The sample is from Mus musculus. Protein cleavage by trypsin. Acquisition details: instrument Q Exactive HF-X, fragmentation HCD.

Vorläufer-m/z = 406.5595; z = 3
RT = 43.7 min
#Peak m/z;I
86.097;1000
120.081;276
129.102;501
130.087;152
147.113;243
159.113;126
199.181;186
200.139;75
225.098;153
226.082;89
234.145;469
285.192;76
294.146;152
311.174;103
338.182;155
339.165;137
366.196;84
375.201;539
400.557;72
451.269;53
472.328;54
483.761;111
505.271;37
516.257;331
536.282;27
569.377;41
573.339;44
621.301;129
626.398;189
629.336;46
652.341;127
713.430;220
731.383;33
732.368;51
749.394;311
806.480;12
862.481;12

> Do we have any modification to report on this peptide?
No modification to report.

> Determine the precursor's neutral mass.
Applying (m/z − 1.00728) × 3 yields 1216.657 Da.

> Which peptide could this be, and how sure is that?
QNLIPFRDSK
Assignment confidence: 99%

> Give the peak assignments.
86.097: imm(L/I), 375.201: y6++, 129.102: y1-H2O, 234.145: y2, 516.257: int(PFRD), 749.394: y6, 120.081: imm(F), 147.113: y1, 338.182: b3-H2O, 225.098: b2-H2O, 130.087: y1-NH3, 339.165: b3-NH3, 652.341: y5, 483.761: b8-H2O++, 226.082: b2-NH3, 366.196: y6-H2O++, 400.557: precursor-H2O+++, 451.269: b4-H2O, 732.368: y6-NH3, 505.271: y4, 731.383: y6-H2O, 536.282: b9++, 862.481: y7